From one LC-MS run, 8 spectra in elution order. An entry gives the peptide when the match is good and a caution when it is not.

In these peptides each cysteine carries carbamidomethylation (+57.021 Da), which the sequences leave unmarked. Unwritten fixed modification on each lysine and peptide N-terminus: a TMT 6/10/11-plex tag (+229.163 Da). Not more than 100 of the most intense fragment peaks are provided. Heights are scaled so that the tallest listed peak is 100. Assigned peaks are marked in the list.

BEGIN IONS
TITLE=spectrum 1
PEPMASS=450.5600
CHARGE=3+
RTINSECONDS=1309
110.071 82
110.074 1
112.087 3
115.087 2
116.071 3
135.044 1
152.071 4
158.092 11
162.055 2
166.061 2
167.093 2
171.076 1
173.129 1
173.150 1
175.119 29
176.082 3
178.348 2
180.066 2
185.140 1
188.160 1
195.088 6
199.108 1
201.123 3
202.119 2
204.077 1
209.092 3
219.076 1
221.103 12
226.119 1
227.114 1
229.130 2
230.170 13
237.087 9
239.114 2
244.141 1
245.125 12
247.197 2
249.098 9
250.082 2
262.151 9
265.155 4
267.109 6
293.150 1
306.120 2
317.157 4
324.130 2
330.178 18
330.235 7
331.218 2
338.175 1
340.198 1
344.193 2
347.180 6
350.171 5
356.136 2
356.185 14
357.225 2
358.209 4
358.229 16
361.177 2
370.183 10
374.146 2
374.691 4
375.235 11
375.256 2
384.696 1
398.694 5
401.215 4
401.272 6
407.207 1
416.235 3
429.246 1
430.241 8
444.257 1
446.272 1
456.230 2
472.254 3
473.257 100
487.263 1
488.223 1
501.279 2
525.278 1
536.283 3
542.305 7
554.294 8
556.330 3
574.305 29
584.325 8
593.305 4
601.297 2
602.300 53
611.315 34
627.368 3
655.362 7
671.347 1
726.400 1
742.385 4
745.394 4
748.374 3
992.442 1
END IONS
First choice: unidentified

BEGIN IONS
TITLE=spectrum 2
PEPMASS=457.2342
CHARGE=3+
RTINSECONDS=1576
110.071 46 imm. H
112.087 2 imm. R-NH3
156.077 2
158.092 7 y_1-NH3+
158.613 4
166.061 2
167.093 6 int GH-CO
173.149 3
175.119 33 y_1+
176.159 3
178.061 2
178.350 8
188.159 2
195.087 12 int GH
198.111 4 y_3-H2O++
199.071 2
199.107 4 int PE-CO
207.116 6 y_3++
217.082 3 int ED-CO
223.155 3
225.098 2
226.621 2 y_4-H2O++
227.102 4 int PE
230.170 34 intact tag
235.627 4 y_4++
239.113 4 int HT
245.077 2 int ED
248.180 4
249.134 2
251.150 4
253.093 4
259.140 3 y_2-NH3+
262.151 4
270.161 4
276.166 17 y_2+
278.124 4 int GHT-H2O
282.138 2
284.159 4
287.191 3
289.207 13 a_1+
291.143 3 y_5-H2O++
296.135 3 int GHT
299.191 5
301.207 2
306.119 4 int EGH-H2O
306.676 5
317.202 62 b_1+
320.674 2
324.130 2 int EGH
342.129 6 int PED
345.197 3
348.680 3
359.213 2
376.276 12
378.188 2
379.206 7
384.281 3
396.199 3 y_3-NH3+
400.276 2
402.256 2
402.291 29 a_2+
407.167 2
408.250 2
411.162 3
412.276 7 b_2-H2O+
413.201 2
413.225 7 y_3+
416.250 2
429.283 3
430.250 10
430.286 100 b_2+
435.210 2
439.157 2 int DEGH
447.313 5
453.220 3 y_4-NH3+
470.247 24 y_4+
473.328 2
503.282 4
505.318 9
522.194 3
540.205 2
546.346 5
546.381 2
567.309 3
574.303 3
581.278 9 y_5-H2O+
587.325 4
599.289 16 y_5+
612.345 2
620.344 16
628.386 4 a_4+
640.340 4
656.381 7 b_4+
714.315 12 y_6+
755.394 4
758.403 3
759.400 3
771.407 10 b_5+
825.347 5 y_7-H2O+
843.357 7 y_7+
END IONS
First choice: SLPEDEGHTR (confidence 99%)
Modified residues: only the fixed ones
Matched intensity: 71%
From protein: Bromodomain-containing protein 7 (BRD7, Q9NPI1)
Protein positions: 482-491

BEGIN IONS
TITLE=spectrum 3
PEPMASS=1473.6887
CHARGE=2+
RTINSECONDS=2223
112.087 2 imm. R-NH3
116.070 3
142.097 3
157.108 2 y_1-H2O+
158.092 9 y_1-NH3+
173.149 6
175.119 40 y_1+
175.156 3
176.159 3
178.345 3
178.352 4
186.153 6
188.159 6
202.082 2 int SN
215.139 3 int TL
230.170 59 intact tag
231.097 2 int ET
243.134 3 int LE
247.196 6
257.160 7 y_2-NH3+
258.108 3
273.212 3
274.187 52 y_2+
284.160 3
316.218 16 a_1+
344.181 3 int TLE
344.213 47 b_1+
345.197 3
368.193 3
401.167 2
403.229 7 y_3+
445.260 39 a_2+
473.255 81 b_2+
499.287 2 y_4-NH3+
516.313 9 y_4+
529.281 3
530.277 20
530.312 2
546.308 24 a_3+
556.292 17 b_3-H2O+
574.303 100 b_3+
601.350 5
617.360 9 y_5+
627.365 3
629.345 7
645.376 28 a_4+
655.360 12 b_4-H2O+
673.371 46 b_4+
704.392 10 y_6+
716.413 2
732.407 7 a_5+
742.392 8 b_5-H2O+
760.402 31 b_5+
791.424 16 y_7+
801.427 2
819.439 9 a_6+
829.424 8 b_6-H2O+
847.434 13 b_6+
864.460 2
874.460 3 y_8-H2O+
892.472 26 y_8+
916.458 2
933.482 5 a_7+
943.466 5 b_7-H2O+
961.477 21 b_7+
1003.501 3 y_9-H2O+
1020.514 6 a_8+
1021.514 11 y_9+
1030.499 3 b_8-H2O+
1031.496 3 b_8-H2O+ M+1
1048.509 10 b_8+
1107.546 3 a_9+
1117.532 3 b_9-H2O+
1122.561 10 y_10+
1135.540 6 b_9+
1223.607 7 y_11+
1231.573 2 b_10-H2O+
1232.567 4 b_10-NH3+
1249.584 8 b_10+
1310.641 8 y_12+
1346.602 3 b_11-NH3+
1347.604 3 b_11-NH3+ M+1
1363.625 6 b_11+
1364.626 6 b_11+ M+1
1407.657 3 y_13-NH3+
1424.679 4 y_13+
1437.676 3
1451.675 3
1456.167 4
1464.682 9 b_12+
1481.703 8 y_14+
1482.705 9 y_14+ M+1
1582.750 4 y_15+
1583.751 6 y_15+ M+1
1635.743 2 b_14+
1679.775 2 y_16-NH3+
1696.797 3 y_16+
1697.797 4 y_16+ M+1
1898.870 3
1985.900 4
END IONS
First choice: NETVSSNSSNNTGNSTTETSSTLEVR selected as M+1 (confidence 99%)
Modified residues: only the fixed ones
Matched intensity: 88%
From protein: Spermatid perinuclear RNA-binding protein (STRBP, Q96SI9)
Protein positions: 476-501

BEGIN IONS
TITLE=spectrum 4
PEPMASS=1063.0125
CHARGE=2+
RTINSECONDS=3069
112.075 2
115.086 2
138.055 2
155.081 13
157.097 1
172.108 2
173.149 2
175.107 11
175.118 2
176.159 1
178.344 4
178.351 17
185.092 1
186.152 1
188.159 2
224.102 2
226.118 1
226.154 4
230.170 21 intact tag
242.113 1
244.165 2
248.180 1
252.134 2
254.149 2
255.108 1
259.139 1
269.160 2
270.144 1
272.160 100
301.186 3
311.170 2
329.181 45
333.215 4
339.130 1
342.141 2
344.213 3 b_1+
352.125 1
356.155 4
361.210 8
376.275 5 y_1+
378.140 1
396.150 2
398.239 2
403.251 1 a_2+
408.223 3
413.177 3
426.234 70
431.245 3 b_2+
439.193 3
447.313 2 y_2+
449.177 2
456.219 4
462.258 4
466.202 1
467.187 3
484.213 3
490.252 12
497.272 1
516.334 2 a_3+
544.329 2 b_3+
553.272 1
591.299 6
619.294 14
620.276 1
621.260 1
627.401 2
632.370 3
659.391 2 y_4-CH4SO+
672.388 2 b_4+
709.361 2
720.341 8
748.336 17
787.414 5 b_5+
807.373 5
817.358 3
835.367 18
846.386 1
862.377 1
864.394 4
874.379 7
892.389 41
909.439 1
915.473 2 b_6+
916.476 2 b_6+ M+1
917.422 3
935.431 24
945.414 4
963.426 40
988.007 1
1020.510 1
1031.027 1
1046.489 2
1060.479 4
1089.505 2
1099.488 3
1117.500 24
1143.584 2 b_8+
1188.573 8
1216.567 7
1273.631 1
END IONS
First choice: NSLQDQLDEEM(ox)EAK selected as M+1 (confidence 35%)

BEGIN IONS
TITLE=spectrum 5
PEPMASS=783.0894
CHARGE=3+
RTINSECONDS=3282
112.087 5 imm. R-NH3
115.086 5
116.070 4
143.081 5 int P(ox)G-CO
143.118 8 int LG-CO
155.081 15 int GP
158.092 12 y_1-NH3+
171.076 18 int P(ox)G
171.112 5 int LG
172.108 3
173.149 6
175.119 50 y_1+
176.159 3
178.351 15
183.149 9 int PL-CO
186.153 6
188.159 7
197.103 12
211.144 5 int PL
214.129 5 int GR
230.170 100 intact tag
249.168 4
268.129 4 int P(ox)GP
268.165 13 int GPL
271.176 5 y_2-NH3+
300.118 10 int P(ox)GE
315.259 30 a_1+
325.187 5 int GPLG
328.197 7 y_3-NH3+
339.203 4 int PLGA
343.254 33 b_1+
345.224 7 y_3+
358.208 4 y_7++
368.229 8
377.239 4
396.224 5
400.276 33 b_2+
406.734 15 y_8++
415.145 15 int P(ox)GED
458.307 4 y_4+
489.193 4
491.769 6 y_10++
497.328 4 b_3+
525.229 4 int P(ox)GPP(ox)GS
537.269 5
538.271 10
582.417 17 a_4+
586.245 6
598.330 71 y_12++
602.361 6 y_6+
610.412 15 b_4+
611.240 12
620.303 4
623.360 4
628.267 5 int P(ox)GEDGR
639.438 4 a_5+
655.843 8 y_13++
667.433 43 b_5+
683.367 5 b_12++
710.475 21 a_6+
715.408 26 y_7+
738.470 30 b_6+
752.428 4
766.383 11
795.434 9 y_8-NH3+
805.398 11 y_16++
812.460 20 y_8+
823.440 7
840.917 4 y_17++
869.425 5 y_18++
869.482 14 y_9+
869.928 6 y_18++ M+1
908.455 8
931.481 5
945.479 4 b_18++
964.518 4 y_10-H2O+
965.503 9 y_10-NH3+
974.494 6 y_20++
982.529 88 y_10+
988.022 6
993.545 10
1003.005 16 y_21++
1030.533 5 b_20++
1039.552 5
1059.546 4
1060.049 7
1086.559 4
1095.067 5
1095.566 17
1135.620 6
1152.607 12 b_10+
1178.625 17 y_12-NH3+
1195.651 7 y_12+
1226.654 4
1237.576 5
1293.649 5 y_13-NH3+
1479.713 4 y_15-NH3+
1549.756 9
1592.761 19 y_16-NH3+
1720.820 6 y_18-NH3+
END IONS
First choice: LGPLGAP(ox)GEDGRP(ox)GPP(ox)GSIGIR (confidence 75%)

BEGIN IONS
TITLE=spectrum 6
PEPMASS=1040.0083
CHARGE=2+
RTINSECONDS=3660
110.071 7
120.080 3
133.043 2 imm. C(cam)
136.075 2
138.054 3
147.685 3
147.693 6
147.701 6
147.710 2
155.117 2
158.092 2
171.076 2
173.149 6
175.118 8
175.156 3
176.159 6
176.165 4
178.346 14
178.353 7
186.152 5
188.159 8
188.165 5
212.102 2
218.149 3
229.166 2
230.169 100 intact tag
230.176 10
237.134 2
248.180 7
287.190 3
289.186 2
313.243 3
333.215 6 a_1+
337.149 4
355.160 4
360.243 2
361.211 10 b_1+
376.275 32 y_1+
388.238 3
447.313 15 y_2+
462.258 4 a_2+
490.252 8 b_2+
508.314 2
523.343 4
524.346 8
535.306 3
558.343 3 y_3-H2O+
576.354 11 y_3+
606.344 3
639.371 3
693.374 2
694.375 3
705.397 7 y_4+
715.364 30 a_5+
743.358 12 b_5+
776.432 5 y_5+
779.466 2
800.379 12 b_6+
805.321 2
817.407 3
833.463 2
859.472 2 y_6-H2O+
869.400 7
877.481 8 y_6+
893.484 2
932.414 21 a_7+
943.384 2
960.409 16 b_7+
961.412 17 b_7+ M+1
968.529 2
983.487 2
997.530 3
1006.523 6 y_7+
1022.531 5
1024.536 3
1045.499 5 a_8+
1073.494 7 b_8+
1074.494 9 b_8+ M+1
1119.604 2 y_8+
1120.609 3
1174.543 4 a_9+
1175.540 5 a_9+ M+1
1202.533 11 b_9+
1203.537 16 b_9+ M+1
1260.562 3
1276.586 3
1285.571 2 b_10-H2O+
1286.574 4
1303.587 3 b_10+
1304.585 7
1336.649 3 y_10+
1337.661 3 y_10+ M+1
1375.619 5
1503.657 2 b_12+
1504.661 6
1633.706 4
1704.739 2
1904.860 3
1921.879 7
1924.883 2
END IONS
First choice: MED(-h2o)GVGCLETAEEAK (confidence 85%)
Modified residues: dehydration on D3
Matched intensity: 60%
From protein: Myosin-9 (Myh9, Q8VDD5)
Protein positions: 1373-1387

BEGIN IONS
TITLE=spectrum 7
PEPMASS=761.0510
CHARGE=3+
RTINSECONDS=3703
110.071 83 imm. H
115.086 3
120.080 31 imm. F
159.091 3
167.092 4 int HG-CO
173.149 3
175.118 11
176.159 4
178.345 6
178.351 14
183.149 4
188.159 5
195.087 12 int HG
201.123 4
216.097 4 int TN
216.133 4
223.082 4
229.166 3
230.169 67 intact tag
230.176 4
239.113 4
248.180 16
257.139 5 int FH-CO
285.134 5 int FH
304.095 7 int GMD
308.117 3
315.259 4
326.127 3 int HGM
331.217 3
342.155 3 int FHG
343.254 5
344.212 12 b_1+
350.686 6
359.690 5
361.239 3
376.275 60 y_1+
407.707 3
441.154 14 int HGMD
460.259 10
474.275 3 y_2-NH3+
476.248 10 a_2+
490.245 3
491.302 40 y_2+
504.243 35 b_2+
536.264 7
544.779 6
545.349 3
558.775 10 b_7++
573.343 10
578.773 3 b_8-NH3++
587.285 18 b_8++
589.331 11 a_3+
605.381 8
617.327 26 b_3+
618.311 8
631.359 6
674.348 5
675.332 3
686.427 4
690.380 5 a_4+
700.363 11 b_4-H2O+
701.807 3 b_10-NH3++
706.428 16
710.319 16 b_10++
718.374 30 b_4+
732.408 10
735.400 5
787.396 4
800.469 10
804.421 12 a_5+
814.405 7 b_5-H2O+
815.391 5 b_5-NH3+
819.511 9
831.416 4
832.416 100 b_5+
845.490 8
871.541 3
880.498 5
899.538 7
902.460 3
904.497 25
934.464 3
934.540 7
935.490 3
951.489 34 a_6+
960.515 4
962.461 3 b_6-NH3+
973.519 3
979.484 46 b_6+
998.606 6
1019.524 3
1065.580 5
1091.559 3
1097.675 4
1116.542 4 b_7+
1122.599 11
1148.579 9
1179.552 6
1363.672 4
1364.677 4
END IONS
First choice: NCLTNFHGMDLTRDK selected as M+1 (confidence 90%)
Modified residues: only the fixed ones
Matched intensity: 66%

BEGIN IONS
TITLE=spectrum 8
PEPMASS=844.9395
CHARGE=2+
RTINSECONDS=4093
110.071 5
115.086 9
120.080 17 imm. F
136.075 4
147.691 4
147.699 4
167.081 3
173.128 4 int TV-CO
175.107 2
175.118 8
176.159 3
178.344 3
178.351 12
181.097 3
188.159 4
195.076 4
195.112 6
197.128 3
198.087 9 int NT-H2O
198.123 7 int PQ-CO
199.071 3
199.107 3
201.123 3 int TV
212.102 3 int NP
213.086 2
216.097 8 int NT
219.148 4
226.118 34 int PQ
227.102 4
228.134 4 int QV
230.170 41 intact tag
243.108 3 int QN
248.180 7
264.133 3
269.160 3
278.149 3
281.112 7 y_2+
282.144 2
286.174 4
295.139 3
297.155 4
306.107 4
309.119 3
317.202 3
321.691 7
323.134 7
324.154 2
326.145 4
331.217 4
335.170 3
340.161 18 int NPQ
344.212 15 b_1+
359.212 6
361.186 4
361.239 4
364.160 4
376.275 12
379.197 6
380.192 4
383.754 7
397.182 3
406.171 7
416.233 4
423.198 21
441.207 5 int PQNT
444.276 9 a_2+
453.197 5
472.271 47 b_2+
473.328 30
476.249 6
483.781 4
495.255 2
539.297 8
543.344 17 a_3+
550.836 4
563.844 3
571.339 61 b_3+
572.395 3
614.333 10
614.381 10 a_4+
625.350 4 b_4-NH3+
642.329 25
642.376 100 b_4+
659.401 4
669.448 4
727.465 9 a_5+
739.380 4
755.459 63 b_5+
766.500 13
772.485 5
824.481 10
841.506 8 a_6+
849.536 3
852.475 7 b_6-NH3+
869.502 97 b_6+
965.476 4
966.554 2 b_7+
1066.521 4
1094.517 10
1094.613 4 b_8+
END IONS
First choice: NQVALNPQNTVFD (confidence 99%)
Modified residues: only the fixed ones
Matched intensity: 61%

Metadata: The study covers Homo sapiens and Mus musculus. Sample details: material: patient-derived xenograft tumor; clinical group: ER-positive breast cancer; fraction: 05. The enzyme used for digestion was trypsin. MS instrument: LTQ Orbitrap | fragmentation: HCD.